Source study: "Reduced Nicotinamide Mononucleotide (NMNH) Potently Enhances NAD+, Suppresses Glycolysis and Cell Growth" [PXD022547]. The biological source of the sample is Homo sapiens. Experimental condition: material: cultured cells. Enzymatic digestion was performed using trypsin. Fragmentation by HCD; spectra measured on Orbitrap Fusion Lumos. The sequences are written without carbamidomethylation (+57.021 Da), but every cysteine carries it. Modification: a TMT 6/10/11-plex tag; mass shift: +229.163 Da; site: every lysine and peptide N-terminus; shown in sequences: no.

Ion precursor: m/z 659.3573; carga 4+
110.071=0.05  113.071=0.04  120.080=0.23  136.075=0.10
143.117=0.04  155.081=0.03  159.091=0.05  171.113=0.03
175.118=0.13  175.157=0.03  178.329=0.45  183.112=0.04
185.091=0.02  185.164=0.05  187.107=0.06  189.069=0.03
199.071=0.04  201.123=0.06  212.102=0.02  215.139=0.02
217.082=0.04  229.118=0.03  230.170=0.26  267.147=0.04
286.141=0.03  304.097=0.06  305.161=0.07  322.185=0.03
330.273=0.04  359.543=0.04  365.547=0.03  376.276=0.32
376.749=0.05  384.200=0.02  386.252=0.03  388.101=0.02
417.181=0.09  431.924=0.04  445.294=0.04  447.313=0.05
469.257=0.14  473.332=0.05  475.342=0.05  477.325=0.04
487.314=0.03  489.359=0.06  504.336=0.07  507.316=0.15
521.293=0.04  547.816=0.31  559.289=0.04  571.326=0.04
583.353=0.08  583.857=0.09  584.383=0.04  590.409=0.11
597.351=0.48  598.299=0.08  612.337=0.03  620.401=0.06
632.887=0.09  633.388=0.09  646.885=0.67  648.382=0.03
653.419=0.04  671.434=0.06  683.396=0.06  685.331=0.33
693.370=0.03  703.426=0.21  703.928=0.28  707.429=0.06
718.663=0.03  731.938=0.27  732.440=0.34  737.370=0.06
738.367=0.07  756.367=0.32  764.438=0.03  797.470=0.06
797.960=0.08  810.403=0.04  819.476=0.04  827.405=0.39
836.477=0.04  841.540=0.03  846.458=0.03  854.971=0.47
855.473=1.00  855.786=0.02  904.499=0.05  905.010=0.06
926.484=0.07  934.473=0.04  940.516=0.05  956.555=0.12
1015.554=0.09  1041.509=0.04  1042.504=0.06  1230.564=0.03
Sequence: AGYTDKVVIGMDVAASEFFR (near certain)
Chemical formula: C114[13C]8H190N26[15N]2O34S | Theoretical neutral mass: 2633.3929 Da | Matched intensity: 55% | Species: Homo sapiens | Order taken from the database: A1-Y3, T4-D5
Peaks accounted for: 175.118: y(1) | 322.185: y(2) | 469.257: y(3) | 598.299: y(4) | 685.331: y(5) | 756.367: y(6) | 827.405: y(7) | 926.484: y(8) | 1041.509: y(9) | 521.293: b(3) | 737.370: b(5) | 547.816: b(6)^2 | 597.351: b(7)^2 | 646.885: b(8)^2 | 703.426: b(9)^2 | 731.938: b(10)^2 | 854.971: b(12)^2 | 904.499: b(13)^2 | 305.161: y(2)-17 | 940.516: y(15)-18^2 | 846.458: b(12)-17^2 | 143.117: IG-28 internal | 171.113: IG internal | 189.069: GM internal | 199.071: TD-18 internal | 217.082: TD internal | 286.141: DVA internal | 304.097: GMD internal | 417.181: IGMD internal | 671.434: DKVV internal | 120.080: F immonium | 136.075: Y immonium | 230.170: tag ion | 703.928: b(9)^2 isotope | 732.440: b(10)^2 isotope | 1042.504: y(9) isotope